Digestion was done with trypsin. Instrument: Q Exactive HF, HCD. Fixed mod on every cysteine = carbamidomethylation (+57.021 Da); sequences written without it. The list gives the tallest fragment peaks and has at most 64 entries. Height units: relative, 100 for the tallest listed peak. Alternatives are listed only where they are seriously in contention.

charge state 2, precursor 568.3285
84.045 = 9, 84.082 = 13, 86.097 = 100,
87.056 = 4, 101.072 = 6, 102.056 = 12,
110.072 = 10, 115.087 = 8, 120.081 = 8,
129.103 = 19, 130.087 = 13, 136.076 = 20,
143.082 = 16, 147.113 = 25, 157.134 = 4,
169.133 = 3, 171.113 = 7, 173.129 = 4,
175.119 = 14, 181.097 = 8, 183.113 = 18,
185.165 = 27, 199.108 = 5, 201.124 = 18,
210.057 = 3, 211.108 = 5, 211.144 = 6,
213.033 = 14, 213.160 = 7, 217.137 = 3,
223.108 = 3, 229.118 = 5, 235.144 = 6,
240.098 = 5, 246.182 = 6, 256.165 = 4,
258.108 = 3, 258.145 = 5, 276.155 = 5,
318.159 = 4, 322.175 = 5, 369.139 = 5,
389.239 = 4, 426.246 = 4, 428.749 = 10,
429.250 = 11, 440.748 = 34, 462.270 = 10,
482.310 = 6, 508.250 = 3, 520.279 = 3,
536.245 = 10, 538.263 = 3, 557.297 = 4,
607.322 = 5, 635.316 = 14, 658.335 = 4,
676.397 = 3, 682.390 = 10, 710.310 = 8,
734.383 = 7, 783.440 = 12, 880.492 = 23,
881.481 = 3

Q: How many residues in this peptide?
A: 11 residues.

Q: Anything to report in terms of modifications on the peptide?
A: Modifications to report: none.

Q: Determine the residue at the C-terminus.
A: K, that is, lysine.

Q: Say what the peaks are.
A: 84.045 -> imm. E-H2O, 84.082 -> imm. K-NH3, 86.097 -> imm. L/I, 102.056 -> imm. E, 110.072 -> imm. H, 115.087 -> a(2), 129.103 -> y(1)-H2O, 130.087 -> y(1)-NH3, 143.082 -> b(2), 147.113 -> y(1), 171.113 -> PT-CO internal, 181.097 -> PT-H2O internal, 199.108 -> PT internal, 211.144 -> LP internal, 246.182 -> y(2), 256.165 -> b(3), 440.748 -> y(8)++, 482.310 -> y(4), 536.245 -> PTAEH internal, 635.316 -> PTAEHV internal, 682.390 -> y(6), 783.440 -> y(7), 880.492 -> y(8)

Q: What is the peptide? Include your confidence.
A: AALPTAEHVVK
P(correct): 0.99
Lower-ranked matches: -

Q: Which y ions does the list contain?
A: y1, y2, y4, y6, y7 and y8.

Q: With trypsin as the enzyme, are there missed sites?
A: No, none.

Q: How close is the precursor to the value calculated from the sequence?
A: Calculated m/z 568.3271 implies an error of +2.4 ppm.

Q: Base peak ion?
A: The peak at m/z 86.097 is the ion imm. L/I, which here means the immonium ion of leucine or isoleucine.